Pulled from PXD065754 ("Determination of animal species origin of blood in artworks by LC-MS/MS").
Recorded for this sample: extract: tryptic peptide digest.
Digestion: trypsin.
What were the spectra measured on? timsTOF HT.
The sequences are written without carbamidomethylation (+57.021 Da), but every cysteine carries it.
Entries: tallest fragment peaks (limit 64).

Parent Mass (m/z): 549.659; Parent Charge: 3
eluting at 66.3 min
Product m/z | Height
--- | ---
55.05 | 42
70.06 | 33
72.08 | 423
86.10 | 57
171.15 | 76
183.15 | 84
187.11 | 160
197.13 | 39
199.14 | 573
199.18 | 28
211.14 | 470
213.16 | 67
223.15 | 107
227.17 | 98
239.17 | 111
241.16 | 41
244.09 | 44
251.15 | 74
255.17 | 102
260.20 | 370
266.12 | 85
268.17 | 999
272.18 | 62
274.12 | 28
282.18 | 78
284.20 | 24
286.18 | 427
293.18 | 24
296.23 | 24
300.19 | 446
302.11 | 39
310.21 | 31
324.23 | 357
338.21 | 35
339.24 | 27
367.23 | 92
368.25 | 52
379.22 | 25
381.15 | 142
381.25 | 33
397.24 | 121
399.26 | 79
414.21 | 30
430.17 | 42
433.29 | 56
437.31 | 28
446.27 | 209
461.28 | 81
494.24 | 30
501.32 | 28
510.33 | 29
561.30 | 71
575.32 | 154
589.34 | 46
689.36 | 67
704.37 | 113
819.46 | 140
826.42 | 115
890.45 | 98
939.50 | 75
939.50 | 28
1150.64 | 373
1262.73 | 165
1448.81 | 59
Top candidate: VVSVLPILHQDWLK, probability 99%
Mods: none; Theoretical neutral mass: 1645.9556 Da; Intensity explained: 80%; Bonds covered: 10 of 13; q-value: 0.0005; Neutral mass: 1645.955 Da
Peak labels:
mz,ion
260.20,y2
446.27,y3
561.30,y4
689.36,y5
826.42,y6
939.50,y7
575.32,y9^2+
1262.73,y10
199.14,b2
286.18,b3
268.17,b3-H2O
367.23,b4-H2O
171.15,a2
183.15,int LP-CO
187.11,int VS
199.18,int IL-CO
211.14,int LP
213.16,int VL
227.17,int IL
244.09,int QD
251.15,int LH
266.12,int HQ
274.12,int DW-CO
282.18,int SVL-H2O
300.19,int SVL
302.11,int DW
310.21,int VLP
324.23,int LPI
381.15,int HQD
397.24,int SVLP
399.26,int VSVL
430.17,int QDW
437.31,int LPIL
461.28,int PILH
494.24,int LHQD
589.34,int PILHQ
704.37,int PILHQD
70.06,Imm-P
72.08,Imm-V
86.10,Imm-L/I